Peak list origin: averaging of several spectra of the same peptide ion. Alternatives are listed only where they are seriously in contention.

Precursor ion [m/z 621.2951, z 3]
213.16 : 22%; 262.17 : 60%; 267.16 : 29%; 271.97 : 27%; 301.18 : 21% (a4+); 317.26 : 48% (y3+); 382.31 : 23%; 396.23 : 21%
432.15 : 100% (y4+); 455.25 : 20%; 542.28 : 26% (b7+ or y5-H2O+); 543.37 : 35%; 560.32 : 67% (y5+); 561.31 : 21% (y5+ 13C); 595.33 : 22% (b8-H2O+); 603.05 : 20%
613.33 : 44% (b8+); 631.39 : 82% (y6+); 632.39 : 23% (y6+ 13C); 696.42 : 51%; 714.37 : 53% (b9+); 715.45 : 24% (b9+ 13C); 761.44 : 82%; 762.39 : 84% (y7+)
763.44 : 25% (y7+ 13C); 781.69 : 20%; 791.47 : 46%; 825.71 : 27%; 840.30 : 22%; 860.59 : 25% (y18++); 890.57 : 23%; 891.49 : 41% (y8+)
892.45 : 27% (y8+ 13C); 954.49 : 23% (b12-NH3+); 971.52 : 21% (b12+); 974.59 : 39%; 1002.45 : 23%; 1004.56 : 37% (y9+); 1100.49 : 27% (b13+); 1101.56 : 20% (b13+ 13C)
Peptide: AAN[Deamidated]AGGVATSGLEMAQN[Deamidated]AAR
Confidence: 99%
Modified residues: deamidation on N3 and deamidation on N17; Share of listed intensity explained: 59%; Cleavages seen: 10 of 19; Protein: NADP-specific glutamate dehydrogenase (gdhA, P00370); Residues: 371-390; Order not shown by the fragments: N3-A8, S10-G11, A18-R20

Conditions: Sample origin: Escherichia coli. Fragmentation technique: HCD. Low-resolution MS/MS; allow 0.5 m/z on fragment masses.